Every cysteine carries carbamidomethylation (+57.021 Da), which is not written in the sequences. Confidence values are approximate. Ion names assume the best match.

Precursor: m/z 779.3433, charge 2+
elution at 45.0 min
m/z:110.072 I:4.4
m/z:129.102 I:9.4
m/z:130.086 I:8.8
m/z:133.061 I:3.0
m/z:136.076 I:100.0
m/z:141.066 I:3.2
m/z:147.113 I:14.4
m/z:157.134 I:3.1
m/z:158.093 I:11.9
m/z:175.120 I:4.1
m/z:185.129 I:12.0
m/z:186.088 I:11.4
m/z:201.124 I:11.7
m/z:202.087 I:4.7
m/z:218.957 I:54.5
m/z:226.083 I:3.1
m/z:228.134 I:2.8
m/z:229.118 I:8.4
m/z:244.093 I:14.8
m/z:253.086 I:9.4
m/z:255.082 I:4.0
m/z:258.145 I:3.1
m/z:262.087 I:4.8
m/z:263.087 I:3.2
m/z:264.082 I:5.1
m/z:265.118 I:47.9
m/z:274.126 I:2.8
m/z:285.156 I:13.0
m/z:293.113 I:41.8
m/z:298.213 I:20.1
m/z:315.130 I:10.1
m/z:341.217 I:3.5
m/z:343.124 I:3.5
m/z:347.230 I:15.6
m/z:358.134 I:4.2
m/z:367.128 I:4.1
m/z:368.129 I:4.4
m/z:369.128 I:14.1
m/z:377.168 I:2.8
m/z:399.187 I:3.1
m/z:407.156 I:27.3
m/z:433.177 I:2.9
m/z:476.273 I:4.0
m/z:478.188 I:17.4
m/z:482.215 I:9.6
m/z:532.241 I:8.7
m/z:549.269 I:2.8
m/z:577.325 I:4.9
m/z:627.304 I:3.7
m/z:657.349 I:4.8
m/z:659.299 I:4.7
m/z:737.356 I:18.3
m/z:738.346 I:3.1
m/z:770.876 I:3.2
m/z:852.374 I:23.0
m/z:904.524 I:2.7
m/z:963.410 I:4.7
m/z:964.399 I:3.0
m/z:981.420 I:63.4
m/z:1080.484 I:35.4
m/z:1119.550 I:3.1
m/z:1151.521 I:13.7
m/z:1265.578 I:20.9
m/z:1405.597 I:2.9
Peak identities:
* 147.113 = y1 +K
* 347.230 = y3 +SL
* 476.273 = y4 +E
* 577.325 = y5 +T
* 737.356 = y6 +C
* 852.374 = y7 +D
* 981.420 = y8 +E
* 1080.484 = y9 +V
* 1151.521 = y10 +A
* 1265.578 = y11 +N
* 293.113 = b2 +YE
* 407.156 = b3 +N
* 478.188 = b4 +A
* 129.102 = y1-H2O
* 130.086 = y1-NH3
* 963.410 = y8-H2O
* 964.399 = y8-NH3
* 482.215 = y8-H2O++
* 532.241 = y9-NH3++
* 265.118 = a2
* 158.093 = int. NA-CO
* 186.088 = int. NA
* 201.124 = int. SL
* 226.083 = int. EN-H2O
* 229.118 = int. VE
* 244.093 = int. EN
* 262.087 = int. CT
* 285.156 = int. NAV
* 315.130 = int. ENA
* 136.076 = Y immonium
Rank 1: YENAVEDCTESLK
Posterior probability: 99%
Modified residues: only the fixed ones | Molecular formula: C64H100N16O27S | Intensity explained: 73% | Cleavages seen: 10 of 12 | Taxon: Drosophila melanogaster | Residues whose order the peaks leave open: Y1-E2, S11-L12

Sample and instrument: Taxonomy: Drosophila melanogaster. Sample conditions: material: flight muscle. Peptides were generated by digestion with trypsin. Fragment spectra were generated by HCD and measured on Q Exactive HF.